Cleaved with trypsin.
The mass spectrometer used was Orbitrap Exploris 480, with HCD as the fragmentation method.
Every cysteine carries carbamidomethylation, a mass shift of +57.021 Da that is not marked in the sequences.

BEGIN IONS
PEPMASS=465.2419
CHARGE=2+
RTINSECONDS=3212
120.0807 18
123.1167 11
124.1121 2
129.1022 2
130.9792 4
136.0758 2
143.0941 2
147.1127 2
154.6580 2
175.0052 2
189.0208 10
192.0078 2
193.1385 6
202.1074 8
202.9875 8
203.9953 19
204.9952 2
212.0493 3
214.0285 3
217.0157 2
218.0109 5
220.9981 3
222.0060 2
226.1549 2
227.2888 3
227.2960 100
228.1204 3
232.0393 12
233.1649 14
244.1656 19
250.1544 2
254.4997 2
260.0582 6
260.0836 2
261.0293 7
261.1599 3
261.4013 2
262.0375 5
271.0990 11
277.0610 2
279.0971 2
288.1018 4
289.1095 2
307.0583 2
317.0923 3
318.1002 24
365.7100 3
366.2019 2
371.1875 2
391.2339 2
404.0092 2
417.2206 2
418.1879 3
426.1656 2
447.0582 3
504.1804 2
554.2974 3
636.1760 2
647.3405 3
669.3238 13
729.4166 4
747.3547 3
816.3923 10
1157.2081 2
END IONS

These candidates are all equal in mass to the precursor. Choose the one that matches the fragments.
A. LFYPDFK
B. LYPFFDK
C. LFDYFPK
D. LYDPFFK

Answer: C (LFDYFPK). Matched fragment ions of the b and y series: 4 for A, 2 for B, 7 for C and 2 for D.

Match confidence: 0.99
Explained peaks:
ion	m/z
imm F	120.0807
y(1)-H2O	129.1022
imm Y	136.0758
y(1)	147.1127
y(2)-H2O	226.1549
a(2)	233.1649
y(2)	244.1656
b(2)	261.1599
y(3)	391.2339
int FDY	426.1656
y(4)	554.2974
y(5)	669.3238
y(6)	816.3923